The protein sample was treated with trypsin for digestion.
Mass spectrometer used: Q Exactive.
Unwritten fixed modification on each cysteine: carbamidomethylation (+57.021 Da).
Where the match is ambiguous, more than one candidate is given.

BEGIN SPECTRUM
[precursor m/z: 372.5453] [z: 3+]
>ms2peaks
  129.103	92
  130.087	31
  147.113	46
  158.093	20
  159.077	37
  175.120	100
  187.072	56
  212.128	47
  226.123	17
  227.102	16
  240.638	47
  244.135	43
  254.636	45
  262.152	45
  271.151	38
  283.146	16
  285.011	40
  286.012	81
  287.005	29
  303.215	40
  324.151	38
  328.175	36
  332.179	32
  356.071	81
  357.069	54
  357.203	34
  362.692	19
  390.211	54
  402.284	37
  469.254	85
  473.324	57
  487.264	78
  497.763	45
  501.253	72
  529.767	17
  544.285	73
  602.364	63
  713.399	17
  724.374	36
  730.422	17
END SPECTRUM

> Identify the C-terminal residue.
Residue: arginine (R).

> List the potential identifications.
KDAAQEAVKR [99%]

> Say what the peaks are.
158.093 y1-17, 175.120 y1, 227.102 b2-17, 303.215 y2, 357.203 y6-17(2+), 402.284 y3, 473.324 y4, 602.364 y5, 713.399 y6-17, 730.422 y6

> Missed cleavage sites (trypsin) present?
Missed cleavages: 2; C-terminal to K1 and K9.

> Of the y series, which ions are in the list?
y1, y2, y3, y4, y5 and y6.